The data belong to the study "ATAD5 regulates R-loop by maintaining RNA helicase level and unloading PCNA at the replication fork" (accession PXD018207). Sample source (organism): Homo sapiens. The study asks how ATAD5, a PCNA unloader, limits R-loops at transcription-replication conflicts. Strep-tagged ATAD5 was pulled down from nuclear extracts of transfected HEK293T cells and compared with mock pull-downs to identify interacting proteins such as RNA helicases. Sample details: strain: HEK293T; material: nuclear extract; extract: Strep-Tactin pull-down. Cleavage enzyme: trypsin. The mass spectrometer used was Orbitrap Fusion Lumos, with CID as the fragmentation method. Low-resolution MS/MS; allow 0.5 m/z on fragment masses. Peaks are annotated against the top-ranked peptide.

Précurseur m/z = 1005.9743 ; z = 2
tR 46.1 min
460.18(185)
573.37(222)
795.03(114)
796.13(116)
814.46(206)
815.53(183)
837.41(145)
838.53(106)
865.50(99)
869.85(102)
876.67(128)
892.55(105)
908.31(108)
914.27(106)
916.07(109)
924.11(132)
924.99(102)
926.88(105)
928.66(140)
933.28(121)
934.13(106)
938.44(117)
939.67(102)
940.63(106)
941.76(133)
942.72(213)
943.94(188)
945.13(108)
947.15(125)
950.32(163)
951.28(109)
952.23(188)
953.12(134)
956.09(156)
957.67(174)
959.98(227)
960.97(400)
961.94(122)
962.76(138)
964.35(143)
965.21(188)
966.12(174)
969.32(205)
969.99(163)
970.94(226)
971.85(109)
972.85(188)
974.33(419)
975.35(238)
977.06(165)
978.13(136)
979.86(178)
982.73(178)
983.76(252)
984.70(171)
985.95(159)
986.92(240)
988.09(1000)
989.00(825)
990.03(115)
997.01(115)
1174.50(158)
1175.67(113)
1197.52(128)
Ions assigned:
- 460.18: y4+
- 573.37: y5+
- 837.41: y7+
- 1197.52: y10+
- 814.46: b7+
- 1174.50: b10+
- 997.01: p-H2O++
- 1175.67: b10+ M+1
Best candidate: LDNSRDLNMDC[Trioxidation]IIAEIK
Confidence: 0.40
Measured neutral mass: 2009.934 Da